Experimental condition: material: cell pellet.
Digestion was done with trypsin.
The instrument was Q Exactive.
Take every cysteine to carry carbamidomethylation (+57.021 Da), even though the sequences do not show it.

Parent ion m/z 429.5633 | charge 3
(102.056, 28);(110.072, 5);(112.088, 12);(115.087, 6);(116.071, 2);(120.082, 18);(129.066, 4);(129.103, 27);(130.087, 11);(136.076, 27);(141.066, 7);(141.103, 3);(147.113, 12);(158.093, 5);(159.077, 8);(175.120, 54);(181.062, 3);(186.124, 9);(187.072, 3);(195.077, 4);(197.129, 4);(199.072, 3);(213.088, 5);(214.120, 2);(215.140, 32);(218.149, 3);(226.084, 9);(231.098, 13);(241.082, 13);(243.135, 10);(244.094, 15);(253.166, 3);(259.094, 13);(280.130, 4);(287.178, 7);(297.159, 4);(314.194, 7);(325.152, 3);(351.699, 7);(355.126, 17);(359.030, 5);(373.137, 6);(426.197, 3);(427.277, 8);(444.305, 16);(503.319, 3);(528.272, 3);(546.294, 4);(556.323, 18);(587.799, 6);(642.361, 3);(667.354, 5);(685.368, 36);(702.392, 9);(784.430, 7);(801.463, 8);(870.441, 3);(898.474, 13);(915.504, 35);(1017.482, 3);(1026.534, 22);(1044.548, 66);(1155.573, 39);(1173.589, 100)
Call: IEQGGVNISGGQK [moderate, 65%]
Neutral mass: 1285.668 Da
Peak labels: 1173.589 -> y12 | 1044.548 -> y11 | 1155.573 -> y12-H2O | 685.368 -> y7-H2O | 215.140 -> a2 | 102.056 -> imm(E) | 129.103 -> y1-H2O | 1026.534 -> y11-H2O | 898.474 -> b9 | 147.113 -> y1 | 130.087 -> y1-NH3 | 243.135 -> b2 | 186.124 -> int VN-CO | 784.430 -> y8-H2O | 214.120 -> int VN